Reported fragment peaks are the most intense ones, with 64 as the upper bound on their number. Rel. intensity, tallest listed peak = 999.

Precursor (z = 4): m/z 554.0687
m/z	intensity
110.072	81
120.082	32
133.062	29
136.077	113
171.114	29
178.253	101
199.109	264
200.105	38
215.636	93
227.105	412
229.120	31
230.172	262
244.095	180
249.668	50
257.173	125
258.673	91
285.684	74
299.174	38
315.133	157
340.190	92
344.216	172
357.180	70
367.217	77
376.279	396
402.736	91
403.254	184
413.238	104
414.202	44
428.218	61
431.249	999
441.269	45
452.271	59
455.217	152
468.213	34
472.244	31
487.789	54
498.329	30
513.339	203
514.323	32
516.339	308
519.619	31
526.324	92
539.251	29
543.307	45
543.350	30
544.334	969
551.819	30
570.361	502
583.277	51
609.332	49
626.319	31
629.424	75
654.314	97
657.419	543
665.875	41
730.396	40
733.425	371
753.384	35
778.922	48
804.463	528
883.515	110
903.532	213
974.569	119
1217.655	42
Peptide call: [TMT6plex]-NSILPELDQAVAYGHK[TMT6plex], probability 99%
Chemical formula: C94[13C]8H163N23[15N]2O29
Intensity explained: 93%
Backbone bonds with an ion: 15 of 15
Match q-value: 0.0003
Protein's organism: Desulfitobacterium hafniense
Measured neutral mass: 2212.246 Da
What each peak is: y1 at 376.279, y2 at 513.339, y2^2+ at 257.173, y3 at 570.361, y3^2+ at 285.684, y4 at 733.425, y4^2+ at 367.217, y5 at 804.463, y5^2+ at 402.736, y6 at 903.532, y6^2+ at 452.271, y7 at 974.569, y7^2+ at 487.789, y8^2+ at 551.819, y9 at 1217.655, y9^2+ at 609.332, y10^2+ at 665.875, y11^2+ at 730.396, y12^2+ at 778.922, y12^3+ at 519.619, b1 at 344.216, b2 at 431.249, b3 at 544.334, b4 at 657.419, b6 at 883.515, y8-NH3^2+ at 543.307, b2-H2O at 413.238, b3-H2O at 526.324, a2 at 403.254, a3 at 516.339, a4 at 629.424, int. AV at 171.114, int. PE-CO at 199.109, int. QA at 200.105, int. PE at 227.105, int. LD at 229.120, int. DQ at 244.095, int. QAV at 299.174, int. DQA at 315.133, int. LPE at 340.190, int. LDQ at 357.180, int. DQAV at 414.202, int. LDQA at 428.218, int. PELD at 455.217, int. PELDQ at 583.277, int. PELDQA at 654.314, imm H at 110.072, imm Y at 136.077, cleaved tag at 230.172

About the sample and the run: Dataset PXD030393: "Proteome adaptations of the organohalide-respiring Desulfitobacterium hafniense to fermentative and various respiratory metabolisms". The specimen is from Desulfitobacterium hafniense DCB-2. The sample: strain: DCB-2; material: cells; extract: OFF-Gel peptide fraction; fraction: 05. Proteins were proteolysed with trypsin. For these measurements the instrument was Orbitrap Fusion Lumos and fragmentation was done by HCD.